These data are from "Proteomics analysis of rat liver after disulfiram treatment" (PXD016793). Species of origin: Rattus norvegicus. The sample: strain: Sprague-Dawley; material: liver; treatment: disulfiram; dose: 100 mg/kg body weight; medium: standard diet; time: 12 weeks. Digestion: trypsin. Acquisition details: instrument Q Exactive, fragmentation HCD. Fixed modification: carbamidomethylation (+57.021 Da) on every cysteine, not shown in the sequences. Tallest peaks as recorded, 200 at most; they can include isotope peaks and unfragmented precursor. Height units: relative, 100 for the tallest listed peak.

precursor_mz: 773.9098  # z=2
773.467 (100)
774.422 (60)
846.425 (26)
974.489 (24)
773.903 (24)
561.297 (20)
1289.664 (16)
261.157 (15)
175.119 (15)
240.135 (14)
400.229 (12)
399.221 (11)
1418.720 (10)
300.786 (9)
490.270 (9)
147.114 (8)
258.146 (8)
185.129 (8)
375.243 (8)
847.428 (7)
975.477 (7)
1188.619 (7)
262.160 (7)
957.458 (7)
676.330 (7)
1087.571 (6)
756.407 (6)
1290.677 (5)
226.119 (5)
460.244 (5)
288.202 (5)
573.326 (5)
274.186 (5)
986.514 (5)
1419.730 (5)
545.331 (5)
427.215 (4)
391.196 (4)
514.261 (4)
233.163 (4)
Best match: KETTIQGLDGLSER (confidence 99%)
Modified residues: none; Elemental formula: C64H111N19O25; Calculated monoisotopic mass: 1545.7999 Da; Error: +3.4 ppm; Explained intensity: 46%; Cleavages seen: 10 of 13; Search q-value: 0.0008; Protein match: Fructose-bisphosphate aldolase B (Aldob, P00884); Location: 121-134; Organism: Rattus norvegicus; Neutral mass: 1545.805 Da; Termini: one end was not made by the enzyme; Order taken from the database: G7-L8, G10-L11, S12-E13
Peaks accounted for: 175.12 y1 +R | 391.20 y3 +SE | 561.30 y5 +GL | 676.33 y6 +D | 846.43 y8 +GL | 974.49 y9 +Q | 1087.57 y10 +I | 1188.62 y11 +T | 1289.66 y12 +T | 1418.72 y13 +E | 258.15 b2 +KE | 460.24 b4 +TT | 573.33 b5 +I | 986.51 b9 | 957.46 y9-NH3 | 240.14 b2-H2O | 545.33 a5 | 773.90 parent++ | 399.22 int. LDGL | 847.43 y8 iso1 | 1290.68 y12 iso1 | 1419.73 y13 iso1